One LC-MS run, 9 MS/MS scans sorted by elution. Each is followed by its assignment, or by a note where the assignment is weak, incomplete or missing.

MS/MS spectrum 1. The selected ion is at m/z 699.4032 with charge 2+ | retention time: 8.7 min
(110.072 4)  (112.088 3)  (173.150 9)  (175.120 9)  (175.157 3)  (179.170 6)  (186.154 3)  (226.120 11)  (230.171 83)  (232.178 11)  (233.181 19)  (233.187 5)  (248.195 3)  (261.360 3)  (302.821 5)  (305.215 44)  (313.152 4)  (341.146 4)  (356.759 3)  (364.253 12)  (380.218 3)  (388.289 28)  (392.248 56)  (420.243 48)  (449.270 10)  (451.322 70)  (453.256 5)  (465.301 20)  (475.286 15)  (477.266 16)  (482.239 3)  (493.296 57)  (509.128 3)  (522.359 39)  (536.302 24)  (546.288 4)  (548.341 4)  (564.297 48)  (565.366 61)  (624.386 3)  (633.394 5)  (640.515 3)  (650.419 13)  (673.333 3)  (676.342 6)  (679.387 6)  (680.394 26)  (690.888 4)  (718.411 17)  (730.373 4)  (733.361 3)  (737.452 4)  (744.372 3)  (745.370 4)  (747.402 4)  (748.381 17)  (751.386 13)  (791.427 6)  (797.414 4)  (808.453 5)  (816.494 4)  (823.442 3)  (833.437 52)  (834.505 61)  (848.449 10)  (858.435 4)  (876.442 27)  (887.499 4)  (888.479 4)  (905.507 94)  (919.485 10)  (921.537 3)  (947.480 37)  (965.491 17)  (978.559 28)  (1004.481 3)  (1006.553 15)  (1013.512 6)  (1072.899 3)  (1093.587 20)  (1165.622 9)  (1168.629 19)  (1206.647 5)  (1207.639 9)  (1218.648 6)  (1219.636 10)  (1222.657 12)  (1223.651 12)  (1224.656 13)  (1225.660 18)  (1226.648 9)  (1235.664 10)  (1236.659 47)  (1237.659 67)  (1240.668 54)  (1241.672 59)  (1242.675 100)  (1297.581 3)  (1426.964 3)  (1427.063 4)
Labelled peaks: 305.215 [whole tag], 313.152 [int(PSQ)], 392.248 [a1], 420.243 [b1], 449.270 [a2], 451.322 [y1], 477.266 [b2], 522.359 [y2], 536.302 [a3], 546.288 [b3-H2O], 564.297 [b3], 633.394 [y3-NH3], 650.419 [y3], 690.888 [parent-NH3++], 730.373 [b5-H2O], 737.452 [y4], 748.381 [b5], 816.494 [y5-H2O], 834.505 [y5], 848.449 [a6], 858.435 [b6-H2O], 876.442 [b6], 919.485 [a7], 921.537 [y6], 947.480 [b7], 978.559 [y7]
Top candidate: [+304.2071]-DGSPSQAK[+304.2071]
Est. probability: 0.95
Theoretical neutral mass: 1396.7807 Da | Mass error: +7.9 ppm | Order not fixed by the main ion series: none

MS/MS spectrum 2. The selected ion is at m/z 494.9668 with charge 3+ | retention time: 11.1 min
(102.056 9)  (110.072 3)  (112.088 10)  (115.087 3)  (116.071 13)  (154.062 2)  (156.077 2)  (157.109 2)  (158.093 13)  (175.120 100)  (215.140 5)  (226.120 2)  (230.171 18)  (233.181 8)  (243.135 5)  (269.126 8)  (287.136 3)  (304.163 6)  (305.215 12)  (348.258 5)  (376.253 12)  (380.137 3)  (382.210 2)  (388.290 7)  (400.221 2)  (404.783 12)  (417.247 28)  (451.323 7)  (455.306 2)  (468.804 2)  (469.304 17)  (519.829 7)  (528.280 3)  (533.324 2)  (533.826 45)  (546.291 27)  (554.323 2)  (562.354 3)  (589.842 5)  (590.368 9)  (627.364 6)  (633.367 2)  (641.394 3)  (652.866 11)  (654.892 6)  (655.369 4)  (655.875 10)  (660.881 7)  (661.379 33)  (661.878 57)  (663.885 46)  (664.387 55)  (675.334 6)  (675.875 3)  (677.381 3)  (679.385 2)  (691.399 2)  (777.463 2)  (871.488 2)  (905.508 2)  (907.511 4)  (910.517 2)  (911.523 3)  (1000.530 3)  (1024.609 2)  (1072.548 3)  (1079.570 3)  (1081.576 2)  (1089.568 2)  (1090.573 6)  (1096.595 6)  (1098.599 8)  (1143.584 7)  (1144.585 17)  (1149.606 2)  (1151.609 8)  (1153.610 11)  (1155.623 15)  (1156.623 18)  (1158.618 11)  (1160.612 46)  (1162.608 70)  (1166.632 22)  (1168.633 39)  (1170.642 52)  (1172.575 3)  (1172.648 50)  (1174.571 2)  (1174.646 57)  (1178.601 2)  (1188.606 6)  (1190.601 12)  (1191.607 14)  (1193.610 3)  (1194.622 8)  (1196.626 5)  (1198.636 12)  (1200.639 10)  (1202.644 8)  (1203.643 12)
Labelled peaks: 102.056 [immonium E], 112.088 [immonium R-NH3], 157.109 [y1-H2O], 158.093 [y1-NH3], 175.120 [y1], 287.136 [y2-NH3], 304.163 [y2], 305.215 [whole tag], 348.258 [a1], 376.253 [b1], 400.221 [y3-NH3], 404.783 [b2++], 417.247 [y3], 469.304 [b3++], 528.280 [y4-H2O], 533.826 [b4++], 546.291 [y4], 554.323 [y6++], 590.368 [b5++], 654.892 [b6++], 675.334 [y5], 691.399 [int(K[+304.2071]EE)]
Top candidate: [+304.2071]-AK[+304.2071]EELER
Est. probability: 0.95
Theoretical neutral mass: 1481.8699 Da | Mass error: +5.8 ppm | Order not fixed by the main ion series: none

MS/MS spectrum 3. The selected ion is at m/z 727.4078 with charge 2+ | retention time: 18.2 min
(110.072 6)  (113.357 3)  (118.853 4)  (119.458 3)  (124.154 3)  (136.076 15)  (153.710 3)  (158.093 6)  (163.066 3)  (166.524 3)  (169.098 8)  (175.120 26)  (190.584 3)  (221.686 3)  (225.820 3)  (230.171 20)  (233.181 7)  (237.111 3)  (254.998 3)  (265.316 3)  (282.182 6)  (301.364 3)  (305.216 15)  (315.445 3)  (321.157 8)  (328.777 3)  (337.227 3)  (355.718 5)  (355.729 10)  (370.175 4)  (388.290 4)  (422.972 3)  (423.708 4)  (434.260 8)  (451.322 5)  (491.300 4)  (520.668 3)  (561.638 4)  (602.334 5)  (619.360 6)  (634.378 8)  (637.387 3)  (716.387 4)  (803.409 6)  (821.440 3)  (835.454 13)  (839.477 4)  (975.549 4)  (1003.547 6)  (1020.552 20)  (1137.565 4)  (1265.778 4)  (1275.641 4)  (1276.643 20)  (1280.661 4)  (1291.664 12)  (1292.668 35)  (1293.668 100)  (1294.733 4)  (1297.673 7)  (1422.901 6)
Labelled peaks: 136.076 [immonium Y], 158.093 [y1-NH3], 175.120 [y1], 282.182 [int(PAI)], 305.216 [whole tag], 321.157 [y2-NH3], 370.175 [int(NSPA)], 434.260 [b1], 602.334 [y5-NH3], 619.360 [y5], 634.378 [b3], 803.409 [y7-NH3], 835.454 [b5], 975.549 [a7], 1003.547 [b7], 1020.552 [y9]
Top candidate: [+304.2071]-ETVNSPAIYR
Est. probability: 0.70

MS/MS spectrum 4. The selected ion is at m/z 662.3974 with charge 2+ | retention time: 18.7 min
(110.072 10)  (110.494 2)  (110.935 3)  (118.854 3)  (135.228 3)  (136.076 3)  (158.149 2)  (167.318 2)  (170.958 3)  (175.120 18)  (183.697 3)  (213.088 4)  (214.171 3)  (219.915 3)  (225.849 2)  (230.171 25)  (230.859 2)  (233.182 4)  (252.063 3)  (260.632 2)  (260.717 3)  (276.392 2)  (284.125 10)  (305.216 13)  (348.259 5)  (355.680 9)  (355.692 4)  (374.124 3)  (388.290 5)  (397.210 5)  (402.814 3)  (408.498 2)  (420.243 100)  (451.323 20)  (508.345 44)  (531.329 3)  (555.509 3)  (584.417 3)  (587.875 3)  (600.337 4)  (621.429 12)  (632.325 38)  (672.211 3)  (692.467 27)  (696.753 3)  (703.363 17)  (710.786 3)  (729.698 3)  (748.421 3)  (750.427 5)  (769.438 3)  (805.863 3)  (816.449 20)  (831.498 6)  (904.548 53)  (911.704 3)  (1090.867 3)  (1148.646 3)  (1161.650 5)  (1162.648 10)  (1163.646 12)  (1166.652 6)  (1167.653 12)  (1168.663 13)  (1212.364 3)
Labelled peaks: 213.088 [int(PD)], 284.125 [int(PDA)], 305.216 [whole tag], 397.210 [int(PDAI)], 420.243 [b1], 451.323 [y1], 508.345 [y2], 621.429 [y3], 632.325 [b3], 692.467 [y4], 703.363 [b4], 816.449 [b5], 904.548 [y6]
Top candidate: [+304.2071]-DPDAIGK[+304.2071]
Est. probability: 0.95
Theoretical neutral mass: 1322.7691 Da | Mass error: +8.4 ppm | Order not fixed by the main ion series: P2-D3

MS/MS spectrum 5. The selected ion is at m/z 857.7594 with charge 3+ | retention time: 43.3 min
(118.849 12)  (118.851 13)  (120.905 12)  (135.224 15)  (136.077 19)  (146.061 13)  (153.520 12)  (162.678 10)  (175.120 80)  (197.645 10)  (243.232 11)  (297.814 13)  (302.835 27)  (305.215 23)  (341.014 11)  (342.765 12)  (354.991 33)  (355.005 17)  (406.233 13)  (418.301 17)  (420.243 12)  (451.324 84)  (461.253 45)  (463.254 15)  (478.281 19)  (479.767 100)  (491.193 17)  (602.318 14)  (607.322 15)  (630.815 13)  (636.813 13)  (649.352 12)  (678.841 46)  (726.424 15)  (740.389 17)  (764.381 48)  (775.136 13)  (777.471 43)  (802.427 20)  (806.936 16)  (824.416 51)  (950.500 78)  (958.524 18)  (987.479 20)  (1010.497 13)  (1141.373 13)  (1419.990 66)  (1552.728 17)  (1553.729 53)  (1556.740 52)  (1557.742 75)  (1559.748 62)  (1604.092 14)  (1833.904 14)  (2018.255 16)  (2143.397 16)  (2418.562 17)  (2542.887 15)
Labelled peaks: 136.077 [immonium Y], 175.120 [y1], 305.215 [whole tag], 406.233 [y7++], 420.243 [b1], 479.767 [y8++], 678.841 [y12++], 824.416 [b4], 958.524 [y8], 987.479 [b5]
Top candidate: [+304.2071]-DFQEYVEPGEDFPASPQRR
Est. probability: 0.90
Theoretical neutral mass: 2570.2362 Da | Mass error: +7.8 ppm | Order not fixed by the main ion series: F2-E4, V6-E7, P8-D11, P13-R18

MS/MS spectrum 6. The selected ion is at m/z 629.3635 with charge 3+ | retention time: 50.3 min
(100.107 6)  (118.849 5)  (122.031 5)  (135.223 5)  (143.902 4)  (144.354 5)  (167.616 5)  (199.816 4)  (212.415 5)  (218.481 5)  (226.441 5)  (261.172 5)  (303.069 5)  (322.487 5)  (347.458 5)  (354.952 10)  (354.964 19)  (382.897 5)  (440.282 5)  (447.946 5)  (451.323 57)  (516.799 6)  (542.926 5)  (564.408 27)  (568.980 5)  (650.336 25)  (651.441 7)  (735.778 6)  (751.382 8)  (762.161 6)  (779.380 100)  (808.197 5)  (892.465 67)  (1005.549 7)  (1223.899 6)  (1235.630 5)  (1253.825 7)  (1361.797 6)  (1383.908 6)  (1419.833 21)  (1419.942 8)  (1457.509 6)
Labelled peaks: 451.323 [y1], 564.408 [y2], 650.336 [b3], 651.441 [y3], 751.382 [a4], 779.380 [b4], 892.465 [b5], 1005.549 [b6], 1235.630 [b8]
Top candidate: [+304.2071]-TEDELLETSLK[+304.2071]
Est. probability: 0.99
Theoretical neutral mass: 1885.0541 Da | Mass error: +7.7 ppm | Order not fixed by the main ion series: T1-D3, E7-T8

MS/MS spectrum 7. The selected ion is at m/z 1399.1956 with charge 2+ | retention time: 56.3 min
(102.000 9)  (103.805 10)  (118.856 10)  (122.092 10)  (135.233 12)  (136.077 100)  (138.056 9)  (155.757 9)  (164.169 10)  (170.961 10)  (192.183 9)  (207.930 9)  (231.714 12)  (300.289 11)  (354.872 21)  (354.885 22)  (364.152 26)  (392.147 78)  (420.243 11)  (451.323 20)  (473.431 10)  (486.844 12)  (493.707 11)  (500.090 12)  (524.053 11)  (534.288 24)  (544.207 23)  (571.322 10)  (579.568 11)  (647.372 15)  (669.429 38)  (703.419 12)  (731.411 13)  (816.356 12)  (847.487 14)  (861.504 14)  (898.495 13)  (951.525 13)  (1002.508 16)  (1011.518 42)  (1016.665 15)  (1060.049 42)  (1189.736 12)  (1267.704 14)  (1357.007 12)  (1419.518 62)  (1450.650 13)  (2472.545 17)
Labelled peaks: 136.077 [immonium Y], 364.152 [a3], 392.147 [b3], 451.323 [y1], 669.429 [y3], 898.495 [y5], 1002.508 [y20-H2O++], 1011.518 [y20++], 1060.049 [y21++], 1267.704 [y10]
Top candidate: [+42.0106]-ADYSTVPPPSSGSAGGGGGGVVNDAFK[+304.2071]
Est. probability: 0.90
Theoretical neutral mass: 2796.3527 Da | Mass error: +8.6 ppm | Order not fixed by the main ion series: A1-Y3, S4-V6, P8-G17, G18-V22, N23-D24, A25-F26

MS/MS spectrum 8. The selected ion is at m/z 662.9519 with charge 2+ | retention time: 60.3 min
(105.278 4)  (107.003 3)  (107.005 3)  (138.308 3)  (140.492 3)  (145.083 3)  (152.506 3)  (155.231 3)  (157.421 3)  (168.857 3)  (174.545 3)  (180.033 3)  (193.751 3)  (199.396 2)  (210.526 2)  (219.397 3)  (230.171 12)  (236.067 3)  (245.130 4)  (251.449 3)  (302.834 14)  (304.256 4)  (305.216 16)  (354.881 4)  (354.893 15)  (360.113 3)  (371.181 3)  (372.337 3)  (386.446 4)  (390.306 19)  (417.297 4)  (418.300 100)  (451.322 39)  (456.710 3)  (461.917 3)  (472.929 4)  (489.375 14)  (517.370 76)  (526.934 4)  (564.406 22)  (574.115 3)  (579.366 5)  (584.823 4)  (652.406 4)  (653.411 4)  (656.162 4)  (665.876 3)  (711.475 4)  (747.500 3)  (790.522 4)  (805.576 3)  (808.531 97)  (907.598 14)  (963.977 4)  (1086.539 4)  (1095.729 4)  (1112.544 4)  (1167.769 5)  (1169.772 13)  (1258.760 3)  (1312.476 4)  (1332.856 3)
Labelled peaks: no ion series assigned
Top candidate: none found

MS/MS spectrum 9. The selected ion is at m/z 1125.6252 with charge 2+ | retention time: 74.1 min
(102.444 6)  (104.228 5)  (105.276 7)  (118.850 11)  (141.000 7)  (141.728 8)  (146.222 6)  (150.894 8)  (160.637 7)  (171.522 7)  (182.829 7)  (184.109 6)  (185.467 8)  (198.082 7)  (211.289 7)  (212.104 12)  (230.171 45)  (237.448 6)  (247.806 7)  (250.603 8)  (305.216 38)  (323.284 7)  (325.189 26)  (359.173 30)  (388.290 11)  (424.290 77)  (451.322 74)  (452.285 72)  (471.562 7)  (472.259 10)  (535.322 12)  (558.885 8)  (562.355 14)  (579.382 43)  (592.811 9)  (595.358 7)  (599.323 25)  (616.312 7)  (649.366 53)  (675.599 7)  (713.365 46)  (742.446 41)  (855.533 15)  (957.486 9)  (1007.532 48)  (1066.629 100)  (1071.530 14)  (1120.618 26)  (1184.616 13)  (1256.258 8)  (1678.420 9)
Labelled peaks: 184.109 [int(NP-CO)], 212.104 [int(NP)], 305.216 [whole tag], 325.189 [int(NLP)], 359.173 [int(NPF)], 424.290 [a1], 451.322 [y1], 452.285 [b1], 472.259 [int(PFNL)], 535.322 [b2-CH4SO], 562.355 [y2-NH3], 579.382 [y2], 599.323 [b2], 616.312 [int(PNLYQ)], 649.366 [b3-CH4SO], 713.365 [b3], 742.446 [y3], 855.533 [y4], 957.486 [b5], 1007.532 [b6-CH4SO], 1066.629 [y6], 1071.530 [b6], 1120.618 [b7-CH4SO], 1184.616 [b7]
Top candidate: [+304.2071]-FM[+15.9949]NPFNLPNLYQK[+304.2071]
Est. probability: 0.99
Theoretical neutral mass: 2249.2164 Da | Mass error: +8.6 ppm | Order not fixed by the main ion series: P4-F5, P8-N9

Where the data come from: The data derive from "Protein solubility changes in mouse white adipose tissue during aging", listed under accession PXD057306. The sample was sourced from Mus musculus. Experimental condition: run type: fraction series; material: white adipose tissue; fraction: basic pH reverse phase fraction 19. For digestion, trypsin was used. Fragmentation was carried out by HCD, with Q Exactive HF as the instrument.